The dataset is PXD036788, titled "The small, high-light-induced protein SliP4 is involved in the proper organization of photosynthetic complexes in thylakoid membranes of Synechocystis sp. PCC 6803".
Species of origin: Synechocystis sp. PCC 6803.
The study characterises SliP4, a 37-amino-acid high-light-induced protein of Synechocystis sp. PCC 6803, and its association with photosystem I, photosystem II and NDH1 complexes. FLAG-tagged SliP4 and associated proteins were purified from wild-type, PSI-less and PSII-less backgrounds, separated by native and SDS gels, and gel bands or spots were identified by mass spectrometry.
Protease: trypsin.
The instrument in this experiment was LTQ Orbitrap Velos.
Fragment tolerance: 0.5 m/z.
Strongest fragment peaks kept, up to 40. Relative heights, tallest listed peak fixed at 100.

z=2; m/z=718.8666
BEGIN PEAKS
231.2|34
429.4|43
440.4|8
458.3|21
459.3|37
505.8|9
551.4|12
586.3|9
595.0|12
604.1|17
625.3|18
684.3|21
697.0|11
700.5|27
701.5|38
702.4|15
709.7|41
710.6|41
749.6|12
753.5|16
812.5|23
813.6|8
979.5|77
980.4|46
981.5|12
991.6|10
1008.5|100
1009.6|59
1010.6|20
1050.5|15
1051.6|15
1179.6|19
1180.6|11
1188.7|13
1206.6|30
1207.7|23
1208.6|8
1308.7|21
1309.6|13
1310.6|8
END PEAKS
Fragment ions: 231.2 = y2; 429.4 = y4; 625.3 = y6; 753.5 = y7; 979.5 = y9; 1050.5 = y10; 1179.6 = y11; 1308.7 = y12; 458.3 = b4; 684.3 = b6; 812.5 = b7; 1008.5 = b9; 1206.6 = b11; 604.1 = b11^2+; 440.4 = b4-18; 991.6 = b9-17; 1188.7 = b11-18; 709.7 = precursor-18^2+; 813.6 = b7 13C; 980.4 = y9 13C; 1009.6 = b9 13C; 1180.6 = y11 13C; 1207.7 = b11 13C; 1309.6 = y12 13C
Match: KEEAPEKPVPTPD
How sure: 99%
Other candidates: none
Molecular formula: C63H101N15O23; Share of listed intensity explained: 71%; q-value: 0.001; Protein match: High-affinity Na(+)/H(+) antiporter NhaS3 (nhaS3, Q55190); Residues: 449-461; Protein's organism: Synechocystis sp.; Order not shown by the fragments: P5-E6, P8-V9, P10-T11, P12-D13